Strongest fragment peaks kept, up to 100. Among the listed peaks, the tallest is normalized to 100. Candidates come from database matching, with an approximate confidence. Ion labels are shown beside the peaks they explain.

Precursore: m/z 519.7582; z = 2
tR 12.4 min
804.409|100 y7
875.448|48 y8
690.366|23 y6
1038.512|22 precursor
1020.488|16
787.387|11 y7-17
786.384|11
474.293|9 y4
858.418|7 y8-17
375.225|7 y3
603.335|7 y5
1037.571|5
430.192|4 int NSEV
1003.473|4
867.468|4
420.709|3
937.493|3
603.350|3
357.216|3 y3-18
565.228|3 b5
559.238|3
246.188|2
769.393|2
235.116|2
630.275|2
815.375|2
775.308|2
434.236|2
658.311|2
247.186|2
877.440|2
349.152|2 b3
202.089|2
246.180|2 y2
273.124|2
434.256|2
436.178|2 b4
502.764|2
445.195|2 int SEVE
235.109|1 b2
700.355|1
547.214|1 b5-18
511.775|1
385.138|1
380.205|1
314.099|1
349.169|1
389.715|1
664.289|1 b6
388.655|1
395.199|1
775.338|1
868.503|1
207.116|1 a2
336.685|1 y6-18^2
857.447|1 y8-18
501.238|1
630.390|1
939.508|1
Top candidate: YANSEVEVK
Assignment confidence: confident, 99%
Precursor error: -1.1 ppm; Matched intensity: 73%; Bond coverage: 7 of 8; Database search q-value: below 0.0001; Protein match: Carboxypeptidase A1 (CPA1, P00730); Position in protein: 279-287; Taxon: Bos taurus; Observed mass: 1037.502 Da

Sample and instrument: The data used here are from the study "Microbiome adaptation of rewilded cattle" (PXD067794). The sample is from Bos taurus. The sample: material: feces; setting: rewilded free-ranging herd, forest and coastal foraging; extract: microbial cell protein, in-gel tryptic digest. Digestion: trypsin. What were the spectra measured on? timsTOF Pro.